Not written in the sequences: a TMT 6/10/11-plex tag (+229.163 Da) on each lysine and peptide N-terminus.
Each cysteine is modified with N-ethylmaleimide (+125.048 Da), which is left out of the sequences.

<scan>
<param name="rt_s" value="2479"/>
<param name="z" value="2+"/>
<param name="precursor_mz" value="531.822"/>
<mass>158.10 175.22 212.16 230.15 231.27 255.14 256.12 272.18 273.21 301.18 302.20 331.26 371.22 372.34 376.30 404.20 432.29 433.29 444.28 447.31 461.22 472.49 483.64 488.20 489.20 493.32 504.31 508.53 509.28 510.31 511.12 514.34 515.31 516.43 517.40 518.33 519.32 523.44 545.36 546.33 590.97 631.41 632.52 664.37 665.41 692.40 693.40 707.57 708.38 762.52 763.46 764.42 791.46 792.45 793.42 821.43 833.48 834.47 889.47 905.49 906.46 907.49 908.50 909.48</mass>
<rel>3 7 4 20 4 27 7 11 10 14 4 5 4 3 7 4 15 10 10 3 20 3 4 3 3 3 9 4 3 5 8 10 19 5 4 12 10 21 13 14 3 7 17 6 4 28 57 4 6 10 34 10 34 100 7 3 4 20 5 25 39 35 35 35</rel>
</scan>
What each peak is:
m/z 175.22: y1
m/z 272.18: y2
m/z 371.22: y3
m/z 518.33: y4
m/z 631.41: y5
m/z 762.52: y6
m/z 301.18: b1
m/z 432.29: b2
m/z 545.36: b3
m/z 692.40: b4
m/z 791.46: b5
m/z 158.10: y1-NH3
m/z 255.14: y2-NH3
m/z 404.20: a2
m/z 664.37: a4
Possible identities:
1. AMLFVPR	0.99
Modified residues: only the fixed ones | Chemical formula: C47[13C]4H84N11[15N]O10S | Calculated monoisotopic mass: 1061.6259 Da | Bond coverage: 6 of 6 | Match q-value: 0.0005 | Source protein: Xaa-Pro aminopeptidase 3 (Xpnpep3, B7ZMP1) | Residues: 149-155 | Organism: Mus musculus | Order not shown by the fragments: none

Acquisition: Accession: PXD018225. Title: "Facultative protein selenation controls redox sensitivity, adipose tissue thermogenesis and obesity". Derived from Mus musculus. Enzyme used for proteolysis: trypsin. Instrument and fragmentation method: LTQ Orbitrap Velos, CID. Fragment m/z values are accurate only to about 0.5.